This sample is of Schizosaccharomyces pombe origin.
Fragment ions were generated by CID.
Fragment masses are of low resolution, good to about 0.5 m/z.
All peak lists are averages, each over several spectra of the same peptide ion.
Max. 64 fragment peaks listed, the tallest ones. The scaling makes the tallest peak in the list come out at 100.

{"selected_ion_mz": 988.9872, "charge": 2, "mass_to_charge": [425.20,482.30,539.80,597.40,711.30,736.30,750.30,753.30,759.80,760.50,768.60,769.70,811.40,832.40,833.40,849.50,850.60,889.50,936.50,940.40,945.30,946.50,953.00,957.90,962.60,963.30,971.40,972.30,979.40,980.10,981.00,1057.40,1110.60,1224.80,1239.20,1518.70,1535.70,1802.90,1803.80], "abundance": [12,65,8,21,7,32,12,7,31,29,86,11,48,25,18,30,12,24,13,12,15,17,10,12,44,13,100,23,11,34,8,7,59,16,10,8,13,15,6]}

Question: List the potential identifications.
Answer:
  Q[Gln->pyro-Glu]SNEPNTLLGETIDGLHR (confidence 99%)

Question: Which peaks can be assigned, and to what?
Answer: {"y4": 482.30, "y5": 597.40, "y7": 811.40, "y8": 940.40, "y10": 1110.60, "y14^2+": 768.60, "b17": 1802.90, "y9-H2O": 979.40, "y14-NH3": 1518.70, "b7-H2O": 736.30, "b8-H2O": 849.50, "b9-NH3": 963.30, "y3 or b4-NH3": 425.20, "y14 or b15-NH3": 1535.70, "parent-H2O^2+": 980.10, "b8-H2O iso1": 850.60, "b17 iso1": 1803.80}

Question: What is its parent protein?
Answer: Serine/threonine-protein kinase tor2 (tor2, Q9Y7K2), residues 2245 to 2262.

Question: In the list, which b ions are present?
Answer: b17.

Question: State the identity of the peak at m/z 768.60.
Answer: The peak at m/z 768.60 is assigned to y14^2+, which represents the last 14 residues (PNTLLGETIDGLHR), charge 2+.

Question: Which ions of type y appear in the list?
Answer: y4, y5, y7, y8, y10 and y14.